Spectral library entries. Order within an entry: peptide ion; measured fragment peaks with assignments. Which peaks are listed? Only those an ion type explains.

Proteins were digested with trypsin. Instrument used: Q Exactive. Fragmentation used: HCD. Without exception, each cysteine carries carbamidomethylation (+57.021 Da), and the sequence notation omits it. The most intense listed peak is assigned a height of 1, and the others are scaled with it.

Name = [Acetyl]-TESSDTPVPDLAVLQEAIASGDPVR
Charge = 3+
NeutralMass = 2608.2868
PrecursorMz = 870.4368
Peak m/z,Relative,label
185.128,0.12,LA internal
197.128,0.14,PV internal
213.087,0.11,PD internal
217.082,0.15,ES internal
242.150,0.19,LQ internal
255.097,0.51,b2-H2O+
258.108,0.12,QE internal
273.108,0.19,b2+
304.113,0.14,ESS internal
326.170,0.17,PDL internal
332.146,0.10,a3+
342.129,0.31,b3-H2O+
360.139,0.32,b3+
371.194,0.10,LQE internal
371.239,0.98,y3+
391.146,0.16,SSDT internal
397.208,0.25,PDLA internal
429.161,0.39,b4-H2O+
486.269,0.18,y4+
496.277,0.31,PDLAV internal
543.288,0.54,y5+
544.188,0.19,b5-H2O+
562.196,0.10,b5+
593.332,0.16,PVPDLA internal
609.361,0.21,PDLAVL internal
630.320,0.80,y6+
645.232,0.18,b6-H2O+
663.246,0.83,b6+
701.357,1.00,y7+
814.442,0.52,y8+
867.469,0.12,y9-H2O+
875.971,0.35,y17++
885.479,0.56,y9+
974.036,0.12,y19++
974.536,0.16,y19++ 13C
1014.521,0.45,y10+
1024.551,0.10,y20++
1125.557,0.09,y11-NH3+
1142.580,0.50,y11+
1237.556,0.11,b12-H2O+
1255.666,0.48,y12+
1336.621,0.11,b13-H2O+
1354.732,0.20,y13+
1425.770,0.13,y14+
1750.935,0.26,y17+
Reliability: secure, 99%